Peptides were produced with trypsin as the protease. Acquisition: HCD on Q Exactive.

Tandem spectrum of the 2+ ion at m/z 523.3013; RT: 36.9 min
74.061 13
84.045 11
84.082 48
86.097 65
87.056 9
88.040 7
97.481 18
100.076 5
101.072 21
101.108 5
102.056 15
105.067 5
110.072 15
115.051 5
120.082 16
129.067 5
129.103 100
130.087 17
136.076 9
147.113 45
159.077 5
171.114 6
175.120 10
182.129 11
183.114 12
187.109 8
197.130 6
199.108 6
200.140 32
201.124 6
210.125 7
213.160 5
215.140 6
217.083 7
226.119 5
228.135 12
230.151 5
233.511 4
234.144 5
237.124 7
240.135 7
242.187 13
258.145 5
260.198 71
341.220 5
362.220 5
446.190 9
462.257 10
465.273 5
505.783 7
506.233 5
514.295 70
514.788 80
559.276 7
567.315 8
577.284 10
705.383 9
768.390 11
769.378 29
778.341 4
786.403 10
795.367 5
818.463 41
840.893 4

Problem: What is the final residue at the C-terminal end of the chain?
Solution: K = lysine.

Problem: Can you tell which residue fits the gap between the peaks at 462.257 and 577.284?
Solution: The residue mass of aspartate (D) is 115.027, which matches the gap of 115.027.

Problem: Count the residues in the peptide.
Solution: 9 residues long.

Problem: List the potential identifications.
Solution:
- QVLKDSDLK | almost certain, 99%

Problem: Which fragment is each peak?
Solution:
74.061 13 n/a
84.045 11 immonium Q-NH3
84.082 48 immonium K-NH3
86.097 65 immonium L/I
87.056 9 n/a
88.040 7 immonium D
97.481 18 n/a
100.076 5 n/a
101.072 21 a1
101.108 5 immonium K
102.056 15 n/a
105.067 5 n/a
110.072 15 n/a
115.051 5 n/a
120.082 16 n/a
129.067 5 n/a
129.103 100 y1-H2O
130.087 17 y1-NH3
136.076 9 n/a
147.113 45 y1
159.077 5 n/a
171.114 6 n/a
175.120 10 n/a
182.129 11 n/a
183.114 12 n/a
187.109 8 n/a
197.130 6 n/a
199.108 6 n/a
200.140 32 a2
201.124 6 n/a
210.125 7 b2-H2O
213.160 5 VL internal
215.140 6 n/a
217.083 7 n/a
226.119 5 n/a
228.135 12 b2
230.151 5 n/a
233.511 4 n/a
234.144 5 n/a
237.124 7 n/a
240.135 7 n/a
242.187 13 y2-H2O
258.145 5 n/a
260.198 71 y2
341.220 5 b3
362.220 5 n/a
446.190 9 KDSD internal
462.257 10 y4
465.273 5 n/a
505.783 7 n/a
506.233 5 n/a
514.295 70 precursor-H2O++
514.788 80 precursor-NH3++
559.276 7 y5-H2O
567.315 8 b5-NH3
577.284 10 y5
705.383 9 y6
768.390 11 b7-H2O
769.378 29 b7-NH3
778.341 4 n/a
786.403 10 b7
795.367 5 n/a
818.463 41 y7
840.893 4 n/a

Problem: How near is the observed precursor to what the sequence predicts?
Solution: The m/z calculates to 523.2980, so the error is +6.2 ppm.